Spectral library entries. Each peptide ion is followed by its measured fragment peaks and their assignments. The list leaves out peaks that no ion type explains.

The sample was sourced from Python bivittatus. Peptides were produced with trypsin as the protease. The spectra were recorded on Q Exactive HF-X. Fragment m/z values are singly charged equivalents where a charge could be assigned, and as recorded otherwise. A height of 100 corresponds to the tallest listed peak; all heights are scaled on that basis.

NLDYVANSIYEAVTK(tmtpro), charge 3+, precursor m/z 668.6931
136.076  69 = immonium Y
183.113  10 = int(SI-H2O)
200.140  45 = a2
201.123  4 = int(SI)
211.108  10 = b2-NH3
228.134  33 = b2
265.118  8 = int(YE-CO)
279.098  10 = int(DY)
293.113  23 = int(YE)
305.215  9 = intact tag
343.161  21 = b3
364.150  7 = int(YEA)
378.166  7 = int(DYV)
449.203  4 = int(DYVA)
451.320  62 = y1
506.225  10 = b4
552.368  100 = y2
605.292  7 = b5
651.436  24 = y3
676.328  6 = b6
722.473  13 = y4
851.515  4 = y5
877.404  8 = b8
1014.577  6 = y6
Confidence: 0.99

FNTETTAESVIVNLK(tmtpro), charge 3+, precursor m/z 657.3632
120.081  23 = immonium F
185.165  9 = int(VI-CO)
213.160  6 = int(VI)
214.119  10 = int(VN)
245.092  5 = b2-NH3
262.119  16 = b2
305.214  10 = intact tag
451.320  100 = y1
564.404  35 = y2
661.421  17 = y3-NH3
678.448  53 = y3
689.415  7 = y10 2+
747.330  7 = b7-H2O
760.489  13 = y4-NH3
765.341  5 = b7
777.516  26 = y4
873.573  5 = y5-NH3
890.600  7 = y5
894.384  5 = b8
963.405  23 = b9-H2O
981.418  5 = b9
1062.473  10 = b10-H2O
Confidence: 0.99

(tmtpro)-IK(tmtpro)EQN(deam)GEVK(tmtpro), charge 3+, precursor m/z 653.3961
305.215  40 = intact tag
390.304  17 = a1
418.299  34 = b1
451.320  58 = y1
550.389  22 = y2
736.453  100 = y4
851.480  29 = y5
979.644  17 = b3
1107.702  22 = b4
1222.730  76 = b5
1408.795  16 = b7
Confidence: 0.99

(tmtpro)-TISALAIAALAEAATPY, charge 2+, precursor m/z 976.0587
173.092  2 = int(AT)
182.081  2 = y1
185.128  3 = int(AL)
199.107  1 = int(TP)
201.087  4 = int(AE)
244.129  1 = int(AAT)
256.165  5 = int(ALA)
272.124  3 = int(AEA)
279.134  25 = y2
314.171  1 = int(LAE)
380.181  5 = y3
406.262  3 = b1
433.207  2 = y4-H2O
519.346  3 = b2
606.379  2 = b3
659.401  2 = b4-H2O
677.415  6 = b4
790.498  11 = b5
861.535  78 = b6
1045.656  100 = b8
1116.693  76 = b9
1229.775  16 = b10
1300.814  11 = b11
1429.854  3 = b12
Confidence: 0.99